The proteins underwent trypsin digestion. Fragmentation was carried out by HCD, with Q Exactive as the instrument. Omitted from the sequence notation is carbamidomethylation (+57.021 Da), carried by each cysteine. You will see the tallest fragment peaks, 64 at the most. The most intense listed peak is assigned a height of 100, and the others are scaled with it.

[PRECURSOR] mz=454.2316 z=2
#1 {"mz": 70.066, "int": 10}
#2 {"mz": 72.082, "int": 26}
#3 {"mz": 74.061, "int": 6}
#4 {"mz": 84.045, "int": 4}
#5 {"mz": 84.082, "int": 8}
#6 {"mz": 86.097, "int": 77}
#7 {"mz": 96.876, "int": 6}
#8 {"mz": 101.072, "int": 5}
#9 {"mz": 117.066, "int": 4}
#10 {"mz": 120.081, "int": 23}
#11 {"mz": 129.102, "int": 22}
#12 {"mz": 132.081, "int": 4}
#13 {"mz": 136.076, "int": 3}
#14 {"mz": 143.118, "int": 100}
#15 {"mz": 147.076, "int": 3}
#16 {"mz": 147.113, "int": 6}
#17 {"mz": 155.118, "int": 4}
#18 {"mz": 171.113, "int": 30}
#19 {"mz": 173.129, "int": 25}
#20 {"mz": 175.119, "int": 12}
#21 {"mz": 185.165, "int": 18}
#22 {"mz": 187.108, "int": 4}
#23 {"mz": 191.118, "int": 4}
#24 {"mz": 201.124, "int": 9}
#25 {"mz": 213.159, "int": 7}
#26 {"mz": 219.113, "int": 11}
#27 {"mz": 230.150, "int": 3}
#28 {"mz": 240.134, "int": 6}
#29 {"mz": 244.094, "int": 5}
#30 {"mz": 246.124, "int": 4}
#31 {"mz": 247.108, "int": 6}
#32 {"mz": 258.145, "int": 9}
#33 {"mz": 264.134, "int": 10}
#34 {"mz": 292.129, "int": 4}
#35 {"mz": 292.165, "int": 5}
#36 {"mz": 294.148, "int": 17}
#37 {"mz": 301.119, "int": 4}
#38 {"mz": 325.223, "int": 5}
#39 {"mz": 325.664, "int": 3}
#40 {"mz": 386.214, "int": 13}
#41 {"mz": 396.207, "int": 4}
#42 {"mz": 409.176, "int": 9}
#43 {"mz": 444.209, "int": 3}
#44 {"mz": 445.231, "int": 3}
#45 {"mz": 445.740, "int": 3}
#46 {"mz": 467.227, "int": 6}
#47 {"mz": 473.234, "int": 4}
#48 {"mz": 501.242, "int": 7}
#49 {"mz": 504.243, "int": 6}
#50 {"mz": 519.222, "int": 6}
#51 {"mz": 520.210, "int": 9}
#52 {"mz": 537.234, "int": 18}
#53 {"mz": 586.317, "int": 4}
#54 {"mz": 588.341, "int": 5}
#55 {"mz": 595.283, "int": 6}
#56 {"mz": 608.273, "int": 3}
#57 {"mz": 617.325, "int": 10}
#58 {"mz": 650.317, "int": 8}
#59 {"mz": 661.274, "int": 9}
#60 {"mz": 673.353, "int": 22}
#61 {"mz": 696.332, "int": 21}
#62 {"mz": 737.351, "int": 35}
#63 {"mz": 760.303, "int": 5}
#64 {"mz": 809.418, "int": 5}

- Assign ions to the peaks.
    147.113 y1
  294.148 y2
  409.176 y3
  537.234 y4
  650.317 y5
  325.664 y5++
  737.351 y6
  171.113 b2
  258.145 b3
  129.102 y1-H2O
  473.234 y4-CH4SO
  519.222 y4-H2O
  520.210 y4-NH3
  586.317 y5-CH4SO
  673.353 y6-CH4SO
  240.134 b3-H2O
  143.118 a2
  230.150 a3
  445.231 parent-H2O++
  173.129 int(LS-CO)
  201.124 int(LS)
  244.094 int(QD)
  444.209 int(SIQD)
  84.045 imm Q-NH3
  84.082 imm K-NH3
  86.097 imm L/I
  101.072 imm Q

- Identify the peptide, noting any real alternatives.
  1. GLSIQDM[Oxidation]K (prob. 99%)

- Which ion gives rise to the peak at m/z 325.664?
  The ion y5++ gives the peak at m/z 325.664; it corresponds to the last 5 residues (IQDMK), charge 2+.

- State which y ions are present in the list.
  y1, y2, y3, y4, y5 and y6.

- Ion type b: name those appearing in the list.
  b2 and b3.

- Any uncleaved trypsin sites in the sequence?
  None present.